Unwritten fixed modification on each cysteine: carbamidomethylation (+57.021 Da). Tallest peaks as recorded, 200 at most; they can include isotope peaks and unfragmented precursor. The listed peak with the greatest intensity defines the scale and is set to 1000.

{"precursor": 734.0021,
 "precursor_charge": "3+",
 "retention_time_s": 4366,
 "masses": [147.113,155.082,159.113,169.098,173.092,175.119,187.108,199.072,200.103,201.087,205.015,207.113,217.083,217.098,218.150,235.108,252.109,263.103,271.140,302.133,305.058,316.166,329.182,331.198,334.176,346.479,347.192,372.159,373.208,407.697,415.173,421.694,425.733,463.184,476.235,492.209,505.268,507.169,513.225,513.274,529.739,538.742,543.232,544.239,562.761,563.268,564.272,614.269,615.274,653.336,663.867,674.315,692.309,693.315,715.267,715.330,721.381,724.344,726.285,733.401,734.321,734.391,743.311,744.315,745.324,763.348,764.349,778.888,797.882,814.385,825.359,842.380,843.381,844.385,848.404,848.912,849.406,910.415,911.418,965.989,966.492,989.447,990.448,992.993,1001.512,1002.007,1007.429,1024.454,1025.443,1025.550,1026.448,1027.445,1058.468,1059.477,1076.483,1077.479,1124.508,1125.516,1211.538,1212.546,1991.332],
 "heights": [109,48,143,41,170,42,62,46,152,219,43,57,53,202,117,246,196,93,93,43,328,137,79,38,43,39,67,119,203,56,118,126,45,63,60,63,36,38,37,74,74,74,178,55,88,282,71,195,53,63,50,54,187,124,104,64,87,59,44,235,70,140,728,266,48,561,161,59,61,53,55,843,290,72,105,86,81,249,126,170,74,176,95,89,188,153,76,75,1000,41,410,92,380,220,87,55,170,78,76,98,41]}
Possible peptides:
#1 NHYQAEVFSVN[+0.9840]FAESEEAK (0.99)
Modifications: deamidation on N11 | Calculated mass: 2198.9756 Da | Precursor mass error: +4.0 ppm | Bonds covered: 17 of 18 | Observed mass: 2198.984 Da
Fragment ions:
- y_1, 147.11
- SV-CO internal, 159.11
- SV-H2O internal, 169.10
- AE-CO internal, 173.09
- SV internal, 187.11
- ES-H2O internal, 199.07
- QA internal, 200.10
- AE internal, 201.09
- FS-CO internal, 207.11
- ES internal, 217.08
- FS-H2O internal, 217.10
- y_2, 218.15
- FS internal, 235.11
- b_2, 252.11
- N[+0.9840]F internal, 263.10
- SVN[+0.9840] internal, 302.13
- VFS-H2O internal, 316.17
- y_3-H2O, 329.18
- VFS internal, 334.18
- y_3, 347.19
- b_6++, 372.16
- b_3, 415.17
- b_7++, 421.69
- N[+0.9840]FAE internal, 463.18
- y_4, 476.24
- YQAE internal, 492.21
- y_9++, 513.23
- b_9-H2O++, 529.74
- b_9++, 538.74
- b_4, 543.23
- b_4 13C, 544.24
- y_10++, 562.76
- y_5, 563.27
- y_5 13C, 564.27
- b_5, 614.27
- b_5 13C, 615.27
- y_6, 692.31
- y_6 13C, 693.32
- b_6-NH3, 726.29
- b_6, 743.31
- b_6 13C, 744.32
- b_6 13C2, 745.32
- y_7, 763.35
- y_7 13C, 764.35
- a_7, 814.39
- b_7-NH3, 825.36
- b_7, 842.38
- b_7 13C, 843.38
- b_7 13C2, 844.39
- y_8, 910.42
- y_8 13C, 911.42
- b_8, 989.45
- b_8 13C, 990.45
- y_9-H2O, 1007.43
- y_9, 1025.44
- y_9 13C, 1026.45
- y_9 13C2, 1027.45
- b_9-H2O, 1058.47
- b_9-H2O 13C, 1059.48
- b_9, 1076.48
- b_9 13C, 1077.48
- y_10, 1124.51
- y_10 13C, 1125.52
- y_11, 1211.54
- y_11 13C, 1212.55

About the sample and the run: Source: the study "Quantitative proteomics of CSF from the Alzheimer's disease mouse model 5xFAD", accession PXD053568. Species of origin: Mus musculus. Experimental condition: material: cerebrospinal fluid. The proteins were cleaved with trypsin. Data were collected with HCD fragmentation on Q Exactive HF.